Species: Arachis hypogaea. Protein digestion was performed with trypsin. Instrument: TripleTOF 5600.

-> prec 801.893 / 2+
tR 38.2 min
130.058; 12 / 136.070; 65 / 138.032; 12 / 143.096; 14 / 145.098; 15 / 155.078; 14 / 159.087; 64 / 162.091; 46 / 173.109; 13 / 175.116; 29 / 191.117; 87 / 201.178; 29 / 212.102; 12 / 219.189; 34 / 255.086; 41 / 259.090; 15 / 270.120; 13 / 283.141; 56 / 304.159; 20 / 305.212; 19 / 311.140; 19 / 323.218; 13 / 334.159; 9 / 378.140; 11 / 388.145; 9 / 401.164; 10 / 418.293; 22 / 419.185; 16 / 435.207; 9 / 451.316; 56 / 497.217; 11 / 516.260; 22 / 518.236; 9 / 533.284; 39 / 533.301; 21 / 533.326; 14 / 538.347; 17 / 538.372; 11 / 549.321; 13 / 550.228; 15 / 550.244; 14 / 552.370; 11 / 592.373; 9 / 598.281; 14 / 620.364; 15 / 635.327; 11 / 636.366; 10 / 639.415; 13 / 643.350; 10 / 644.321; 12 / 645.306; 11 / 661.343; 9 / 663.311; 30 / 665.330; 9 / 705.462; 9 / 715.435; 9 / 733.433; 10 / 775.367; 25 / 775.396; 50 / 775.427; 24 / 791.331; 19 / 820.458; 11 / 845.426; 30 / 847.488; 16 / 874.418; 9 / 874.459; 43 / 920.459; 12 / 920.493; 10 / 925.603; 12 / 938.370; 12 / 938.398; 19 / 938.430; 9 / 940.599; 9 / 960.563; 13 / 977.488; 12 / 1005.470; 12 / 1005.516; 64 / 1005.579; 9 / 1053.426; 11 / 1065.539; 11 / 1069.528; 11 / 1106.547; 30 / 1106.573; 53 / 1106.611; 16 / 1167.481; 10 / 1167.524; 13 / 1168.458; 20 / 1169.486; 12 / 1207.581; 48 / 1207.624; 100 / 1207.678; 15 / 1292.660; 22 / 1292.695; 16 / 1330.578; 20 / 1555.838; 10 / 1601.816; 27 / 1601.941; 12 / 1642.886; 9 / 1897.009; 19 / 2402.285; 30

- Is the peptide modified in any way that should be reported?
  The answer is no.

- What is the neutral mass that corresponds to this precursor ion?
  By the relation M = (m/z − 1.00728) × 2, M is 1601.771 Da.

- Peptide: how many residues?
  12 residues.

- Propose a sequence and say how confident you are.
  YFWTMVNQPNFR
Assignment confidence: 0.99

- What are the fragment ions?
  a2 283.141
y6 775.396
y7 874.459
y4 533.284
y9 1106.547
y1 175.116
y4-NH3 516.260
b2 311.140
b9 1167.524
y5-NH3 644.321
b3 497.217
y5 661.343

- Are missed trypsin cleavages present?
  No.

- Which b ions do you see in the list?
  b2, b3 and b9.